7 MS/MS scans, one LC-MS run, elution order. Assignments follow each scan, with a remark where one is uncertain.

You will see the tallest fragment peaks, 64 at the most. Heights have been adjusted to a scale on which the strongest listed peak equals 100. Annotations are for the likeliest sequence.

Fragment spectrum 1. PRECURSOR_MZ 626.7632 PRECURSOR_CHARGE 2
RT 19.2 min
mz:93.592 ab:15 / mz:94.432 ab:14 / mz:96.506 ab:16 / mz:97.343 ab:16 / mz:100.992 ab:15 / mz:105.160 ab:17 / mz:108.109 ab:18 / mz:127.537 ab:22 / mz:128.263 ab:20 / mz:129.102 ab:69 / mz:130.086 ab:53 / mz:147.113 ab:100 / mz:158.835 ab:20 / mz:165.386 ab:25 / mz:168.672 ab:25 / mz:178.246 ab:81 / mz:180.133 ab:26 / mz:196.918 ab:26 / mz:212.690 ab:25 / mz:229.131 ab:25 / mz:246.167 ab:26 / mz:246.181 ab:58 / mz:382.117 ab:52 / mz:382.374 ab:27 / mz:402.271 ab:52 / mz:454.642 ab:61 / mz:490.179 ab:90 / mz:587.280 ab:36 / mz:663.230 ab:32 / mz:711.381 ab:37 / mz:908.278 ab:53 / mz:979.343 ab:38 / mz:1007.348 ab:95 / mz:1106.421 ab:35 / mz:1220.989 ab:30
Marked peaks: 147.11 [y1]; 246.18 [y2]; 402.27 [y4]; 711.38 [y7]; 382.12 [b3]; 908.28 [b8]; 454.64 [b8^2]; 1007.35 [b9]; 1106.42 [b10]; 129.10 [y1-H2O]; 130.09 [y1-NH3]
Sequences that fit:
#1 C(pyrocam)THC(cam)HGDGVVK	moderate

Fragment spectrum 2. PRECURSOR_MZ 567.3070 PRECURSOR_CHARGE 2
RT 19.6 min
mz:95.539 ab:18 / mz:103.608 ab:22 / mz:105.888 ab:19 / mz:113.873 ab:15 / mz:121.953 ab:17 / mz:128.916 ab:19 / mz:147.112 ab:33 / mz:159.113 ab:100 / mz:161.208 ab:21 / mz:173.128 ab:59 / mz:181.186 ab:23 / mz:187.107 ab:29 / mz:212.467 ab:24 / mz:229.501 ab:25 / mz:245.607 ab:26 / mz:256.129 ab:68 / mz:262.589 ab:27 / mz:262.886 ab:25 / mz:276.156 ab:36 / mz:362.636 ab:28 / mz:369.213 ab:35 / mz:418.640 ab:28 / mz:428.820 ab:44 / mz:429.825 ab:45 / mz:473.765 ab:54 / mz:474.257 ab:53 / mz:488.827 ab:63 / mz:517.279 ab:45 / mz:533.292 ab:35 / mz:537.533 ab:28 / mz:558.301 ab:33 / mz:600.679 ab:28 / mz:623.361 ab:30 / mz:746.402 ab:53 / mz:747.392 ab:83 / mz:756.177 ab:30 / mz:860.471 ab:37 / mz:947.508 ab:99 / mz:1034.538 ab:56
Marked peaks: 147.11 [y1]; 276.16 [y2]; 533.29 [y4]; 747.39 [y6]; 860.47 [y7]; 947.51 [y8]; 474.26 [y8^2]; 1034.54 [y9]; 187.11 [b2]; 256.13 [b3-H2O]; 369.21 [b4-H2O]; 159.11 [a2]; 558.30 [precursor-H2O^2]
Sequences that fit:
#1 VSSIVN(deam)KEEK	very high
Share of listed intensity explained: 46%
Cleavages seen: 7 of 9

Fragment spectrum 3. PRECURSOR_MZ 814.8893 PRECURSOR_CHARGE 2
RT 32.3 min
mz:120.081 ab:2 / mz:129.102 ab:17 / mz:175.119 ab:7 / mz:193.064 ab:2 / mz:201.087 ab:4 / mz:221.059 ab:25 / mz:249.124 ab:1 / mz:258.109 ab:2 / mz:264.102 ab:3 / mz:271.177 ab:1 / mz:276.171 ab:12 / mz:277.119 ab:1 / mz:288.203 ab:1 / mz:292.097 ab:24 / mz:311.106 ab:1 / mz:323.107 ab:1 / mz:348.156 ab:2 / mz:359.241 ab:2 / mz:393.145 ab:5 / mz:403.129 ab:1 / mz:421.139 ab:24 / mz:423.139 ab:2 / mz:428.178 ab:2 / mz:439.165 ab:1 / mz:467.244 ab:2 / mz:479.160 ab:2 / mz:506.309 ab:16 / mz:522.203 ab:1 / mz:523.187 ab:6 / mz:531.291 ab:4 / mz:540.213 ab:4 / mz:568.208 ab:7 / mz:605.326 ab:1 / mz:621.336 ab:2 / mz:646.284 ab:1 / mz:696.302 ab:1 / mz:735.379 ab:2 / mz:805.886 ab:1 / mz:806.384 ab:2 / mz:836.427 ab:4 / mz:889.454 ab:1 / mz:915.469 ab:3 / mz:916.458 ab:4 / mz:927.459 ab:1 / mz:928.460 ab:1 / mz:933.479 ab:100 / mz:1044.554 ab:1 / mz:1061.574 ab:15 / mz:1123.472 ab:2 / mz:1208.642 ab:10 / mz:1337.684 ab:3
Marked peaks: 175.12 [y1]; 288.20 [y2]; 359.24 [y3]; 506.31 [y4]; 621.34 [y5]; 735.38 [y6]; 836.43 [y7]; 933.48 [y8]; 467.24 [y8^2]; 1061.57 [y9]; 531.29 [y9^2]; 1208.64 [y10]; 1337.68 [y11]; 221.06 [b2]; 292.10 [b3]; 421.14 [b4]; 568.21 [b5]; 696.30 [b6]; 1123.47 [b10]; 271.18 [y2-NH3]; 915.47 [y8-H2O]; 916.46 [y8-NH3]; 1044.55 [y9-NH3]; 403.13 [b4-H2O]; 193.06 [a2]; 264.10 [a3]; 393.15 [a4]; 540.21 [a5]; 805.89 [precursor-H2O^2]; 806.38 [precursor-NH3^2]; 201.09 [internal-AE]; 249.12 [internal-EF-CO]; 258.11 [internal-GAE]; 276.17 [internal-FK]; 277.12 [internal-EF]; 348.16 [internal-AEF]; 428.18 [internal-PTND]; 646.28 [internal-PTNDFA]; 120.08 [imm(F)]
Sequences that fit:
#1 M(diox)GAEFKPTNDFALR	high
Share of listed intensity explained: 90%
Cleavages seen: 12 of 13

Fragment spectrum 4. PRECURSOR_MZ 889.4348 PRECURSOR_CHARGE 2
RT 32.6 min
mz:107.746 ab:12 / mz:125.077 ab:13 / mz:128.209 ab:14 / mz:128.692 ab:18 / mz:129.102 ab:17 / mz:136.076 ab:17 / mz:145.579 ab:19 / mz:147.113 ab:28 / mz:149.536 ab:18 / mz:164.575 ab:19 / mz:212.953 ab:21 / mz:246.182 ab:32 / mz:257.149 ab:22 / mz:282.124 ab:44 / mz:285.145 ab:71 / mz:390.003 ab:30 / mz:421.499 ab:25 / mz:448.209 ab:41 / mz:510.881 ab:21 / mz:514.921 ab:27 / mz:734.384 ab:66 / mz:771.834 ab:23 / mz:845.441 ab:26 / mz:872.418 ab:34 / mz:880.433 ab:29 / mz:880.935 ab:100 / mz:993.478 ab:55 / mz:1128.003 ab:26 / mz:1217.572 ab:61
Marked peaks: 147.11 [y1]; 246.18 [y2]; 993.48 [y10]; 1217.57 [y12]; 285.15 [b2]; 448.21 [b3]; 872.42 [b7]; 129.10 [y1-H2O]; 257.15 [a2]; 880.43 [precursor-H2O^2]; 880.94 [precursor-NH3^2]; 136.08 [imm(Y)]
Sequences that fit:
#1 (ac)-ELYISHSSGSVNTDVK	low

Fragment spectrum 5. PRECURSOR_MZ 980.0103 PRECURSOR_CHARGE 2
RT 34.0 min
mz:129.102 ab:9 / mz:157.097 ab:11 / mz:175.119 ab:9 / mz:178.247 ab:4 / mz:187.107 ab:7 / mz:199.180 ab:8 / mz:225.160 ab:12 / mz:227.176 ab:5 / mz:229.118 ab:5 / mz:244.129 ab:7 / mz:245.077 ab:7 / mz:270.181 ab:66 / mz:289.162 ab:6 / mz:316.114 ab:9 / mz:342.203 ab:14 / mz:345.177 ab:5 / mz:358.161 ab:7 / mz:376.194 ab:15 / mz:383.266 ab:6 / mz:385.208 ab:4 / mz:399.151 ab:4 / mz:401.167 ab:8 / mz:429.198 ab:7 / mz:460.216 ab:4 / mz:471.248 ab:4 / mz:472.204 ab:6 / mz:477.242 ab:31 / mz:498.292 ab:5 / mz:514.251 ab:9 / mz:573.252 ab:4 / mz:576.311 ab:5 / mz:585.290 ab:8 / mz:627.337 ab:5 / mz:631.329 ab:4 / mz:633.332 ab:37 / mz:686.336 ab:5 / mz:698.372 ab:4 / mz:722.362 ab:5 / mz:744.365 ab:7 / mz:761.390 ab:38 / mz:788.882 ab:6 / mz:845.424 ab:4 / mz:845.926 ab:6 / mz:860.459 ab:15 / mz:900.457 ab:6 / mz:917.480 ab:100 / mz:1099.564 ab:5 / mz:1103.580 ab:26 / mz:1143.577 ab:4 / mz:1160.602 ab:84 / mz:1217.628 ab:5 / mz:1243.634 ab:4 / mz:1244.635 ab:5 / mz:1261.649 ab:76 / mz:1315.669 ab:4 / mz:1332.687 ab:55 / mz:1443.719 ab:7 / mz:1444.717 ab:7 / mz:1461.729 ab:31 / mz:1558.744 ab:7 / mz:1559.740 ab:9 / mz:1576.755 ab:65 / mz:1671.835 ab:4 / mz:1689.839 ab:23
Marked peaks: 175.12 [y1]; 289.16 [y2]; 376.19 [y3]; 477.24 [y4]; 576.31 [y5]; 633.33 [y6]; 761.39 [y7]; 860.46 [y8]; 917.48 [y9]; 1103.58 [y10]; 1160.60 [y11]; 1261.65 [y12]; 631.33 [y12^2]; 1332.69 [y13]; 1461.73 [y14]; 1576.76 [y15]; 788.88 [y15^2]; 1689.84 [y16]; 845.42 [y16^2]; 157.10 [b2]; 270.18 [b3]; 383.27 [b4]; 498.29 [b5]; 627.34 [b6]; 698.37 [b7]; 1099.56 [b11]; 460.22 [y4-NH3]; 744.37 [y7-NH3]; 900.46 [y9-NH3]; 1143.58 [y11-NH3]; 1243.63 [y12-H2O]; 1315.67 [y13-NH3]; 1443.72 [y14-H2O]; 722.36 [y14-H2O^2]; 1558.74 [y15-H2O]; 1559.74 [y15-NH3]; 1671.84 [y16-H2O]; 129.10 [a2]; 199.18 [internal-II-CO]; 227.18 [internal-II]; 229.12 [internal-ID]; 244.13 [internal-GK(cm)]; 245.08 [internal-DE]; 316.11 [internal-DEA]; 342.20 [internal-IID]; 345.18 [internal-TGK(cm)]; 358.16 [internal-IDE]; 429.20 [internal-IDEA]; 471.25 [internal-IIDE]; 845.93 [y16^2 isotope]; 1244.64 [y12-H2O isotope]; 1444.72 [y14-H2O isotope]
Sequences that fit:
#1 GVIIDEATGK(cm)GVQGVTSNR	moderate

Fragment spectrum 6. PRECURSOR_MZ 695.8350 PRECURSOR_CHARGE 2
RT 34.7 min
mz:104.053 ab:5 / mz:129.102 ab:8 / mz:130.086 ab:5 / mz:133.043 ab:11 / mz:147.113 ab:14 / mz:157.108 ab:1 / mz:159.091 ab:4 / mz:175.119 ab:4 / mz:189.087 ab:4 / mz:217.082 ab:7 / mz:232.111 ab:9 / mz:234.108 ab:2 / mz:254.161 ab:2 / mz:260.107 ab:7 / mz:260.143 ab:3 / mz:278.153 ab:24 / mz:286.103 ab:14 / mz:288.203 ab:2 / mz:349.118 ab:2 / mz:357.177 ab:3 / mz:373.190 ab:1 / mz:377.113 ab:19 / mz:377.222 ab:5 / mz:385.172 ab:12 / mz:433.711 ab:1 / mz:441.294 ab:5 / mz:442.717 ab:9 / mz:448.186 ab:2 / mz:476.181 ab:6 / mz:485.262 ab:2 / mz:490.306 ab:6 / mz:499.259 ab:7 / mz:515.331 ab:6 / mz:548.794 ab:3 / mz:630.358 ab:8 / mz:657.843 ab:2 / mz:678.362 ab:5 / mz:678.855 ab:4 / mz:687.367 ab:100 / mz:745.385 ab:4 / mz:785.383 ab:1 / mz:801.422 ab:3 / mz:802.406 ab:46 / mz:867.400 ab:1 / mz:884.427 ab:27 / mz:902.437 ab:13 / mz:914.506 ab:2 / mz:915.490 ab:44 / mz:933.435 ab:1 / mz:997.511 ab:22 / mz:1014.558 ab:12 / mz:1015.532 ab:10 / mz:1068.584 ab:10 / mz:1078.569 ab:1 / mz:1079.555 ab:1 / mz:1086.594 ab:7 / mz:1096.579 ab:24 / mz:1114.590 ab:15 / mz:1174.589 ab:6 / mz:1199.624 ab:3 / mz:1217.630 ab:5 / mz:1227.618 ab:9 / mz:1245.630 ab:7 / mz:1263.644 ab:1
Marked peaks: 175.12 [y1]; 288.20 [y2]; 515.33 [y4]; 630.36 [y5]; 745.39 [y6]; 802.41 [y7]; 915.49 [y8]; 1014.56 [y9]; 1174.59 [y10]; 217.08 [b2]; 377.11 [b3]; 476.18 [b4]; 157.11 [y1-H2O]; 785.38 [y7-NH3]; 189.09 [a2]; 349.12 [a3]; 448.19 [a4]; 373.19 [internal-C(cam)VI]; 133.04 [imm(C(cam))]
Sequences that fit:
#1 SEC(cam)VIGDN(deam)NIIR	high
Share of listed intensity explained: 31%
Cleavages seen: 9 of 11

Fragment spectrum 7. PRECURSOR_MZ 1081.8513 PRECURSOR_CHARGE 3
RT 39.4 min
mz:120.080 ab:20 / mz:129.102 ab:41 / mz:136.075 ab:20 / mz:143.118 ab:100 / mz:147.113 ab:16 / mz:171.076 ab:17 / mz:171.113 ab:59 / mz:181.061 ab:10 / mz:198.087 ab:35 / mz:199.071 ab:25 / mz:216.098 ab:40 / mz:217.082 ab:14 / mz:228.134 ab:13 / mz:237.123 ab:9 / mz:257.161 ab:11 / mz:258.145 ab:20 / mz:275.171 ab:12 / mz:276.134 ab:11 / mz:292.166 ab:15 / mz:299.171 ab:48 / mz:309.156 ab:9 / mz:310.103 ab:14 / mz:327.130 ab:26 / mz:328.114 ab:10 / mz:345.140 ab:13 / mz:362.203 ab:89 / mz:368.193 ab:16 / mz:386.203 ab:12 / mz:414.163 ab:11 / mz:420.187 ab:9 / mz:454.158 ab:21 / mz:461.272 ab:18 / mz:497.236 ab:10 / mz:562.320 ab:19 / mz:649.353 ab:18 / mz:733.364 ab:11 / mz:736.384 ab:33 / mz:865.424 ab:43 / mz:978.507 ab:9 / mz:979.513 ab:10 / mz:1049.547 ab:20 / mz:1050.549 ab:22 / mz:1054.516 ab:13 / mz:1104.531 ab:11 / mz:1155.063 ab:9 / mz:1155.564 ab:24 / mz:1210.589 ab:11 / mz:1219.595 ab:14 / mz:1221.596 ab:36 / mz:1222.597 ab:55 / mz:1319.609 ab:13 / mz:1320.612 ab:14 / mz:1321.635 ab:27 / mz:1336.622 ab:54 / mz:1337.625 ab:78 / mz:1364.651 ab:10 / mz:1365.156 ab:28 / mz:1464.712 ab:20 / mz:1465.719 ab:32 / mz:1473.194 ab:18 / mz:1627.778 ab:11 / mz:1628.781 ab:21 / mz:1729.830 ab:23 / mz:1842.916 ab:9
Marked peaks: 147.11 [y1]; 275.17 [y2]; 362.20 [y3]; 461.27 [y4]; 562.32 [y5]; 649.35 [y6]; 736.38 [y7]; 865.42 [y8]; 978.51 [y9]; 1049.55 [y10]; 1221.60 [y12]; 1336.62 [y13]; 1464.71 [y14]; 1627.78 [y15]; 171.11 [b2]; 299.17 [b3]; 386.20 [b4]; 129.10 [y1-H2O]; 257.16 [y2-H2O]; 258.15 [y2-NH3]; 368.19 [b4-H2O]; 497.24 [b5-H2O]; 143.12 [a2]; 198.09 [internal-QS-H2O]; 199.07 [internal-SE-H2O]; 216.10 [internal-QS]; 217.08 [internal-SE]; 228.13 [internal-VQ]; 276.13 [internal-FQ]; 292.17 [internal-YK]; 327.13 [internal-QSE-H2O]; 345.14 [internal-QSE]; 420.19 [internal-SGFQ]; 120.08 [imm(F)]; 136.08 [imm(Y)]; 979.51 [y9 isotope]; 1050.55 [y10 isotope]; 1222.60 [y12 isotope]; 1337.63 [y13 isotope]; 1465.72 [y14 isotope]; 1628.78 [y15 isotope]
Sequences that fit:
#1 AVQSESGFQTTYTLTYKN(deam)GDAIESSTVSQK selected as M+2	high
Share of listed intensity explained: 78%
Cleavages seen: 17 of 29

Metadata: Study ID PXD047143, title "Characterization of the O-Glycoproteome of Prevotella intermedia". Organism(s): Prevotella intermedia ATCC 25611 = DSM 20706. Recorded for this sample: strain: ATCC 25611. The proteins were cleaved with trypsin. Acquisition instrument: Orbitrap Fusion Lumos.